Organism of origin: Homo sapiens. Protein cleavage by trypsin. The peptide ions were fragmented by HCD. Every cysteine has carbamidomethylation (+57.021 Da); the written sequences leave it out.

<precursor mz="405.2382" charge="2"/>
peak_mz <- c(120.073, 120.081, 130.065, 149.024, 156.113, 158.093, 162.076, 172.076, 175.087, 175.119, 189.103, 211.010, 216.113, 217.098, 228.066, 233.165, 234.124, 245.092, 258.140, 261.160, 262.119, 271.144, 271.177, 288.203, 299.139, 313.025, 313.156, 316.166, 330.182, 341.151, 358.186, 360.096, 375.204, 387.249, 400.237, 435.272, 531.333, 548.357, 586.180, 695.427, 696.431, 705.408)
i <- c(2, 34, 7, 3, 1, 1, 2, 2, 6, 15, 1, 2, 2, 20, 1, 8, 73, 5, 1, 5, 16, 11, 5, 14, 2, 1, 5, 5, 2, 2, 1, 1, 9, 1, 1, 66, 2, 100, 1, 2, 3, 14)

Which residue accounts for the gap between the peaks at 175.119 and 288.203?
The separation is 113.084, consistent with leucine or isoleucine (L/I) at residue mass 113.084.

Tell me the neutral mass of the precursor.
Taking the proton mass 1.00728 off the m/z and then multiplying by 2 gives 808.462 Da.

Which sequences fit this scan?
NFLFLR
Confidence: secure
Next best: nothing close

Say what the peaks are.
imm(F)	120.081
y(1)-NH3+	158.093
y(1)+	175.119
int(FL-CO)	233.165
a(2)+	234.124
b(2)-NH3+	245.092
int(FL)	261.160
b(2)+	262.119
y(2)-NH3+	271.177
y(2)+	288.203
b(3)+	375.204
y(3)+	435.272
y(4)-NH3+	531.333
y(4)+	548.357
y(5)+	695.427

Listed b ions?
b2 and b3.

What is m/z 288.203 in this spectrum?
The peak at m/z 288.203 is y(2)+: the last 2 residues (LR), charge 1+.

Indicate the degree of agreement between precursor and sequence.
With a calculated m/z of 405.2371, the error comes to +2.8 ppm.

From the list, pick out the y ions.
y1, y2, y3, y4 and y5.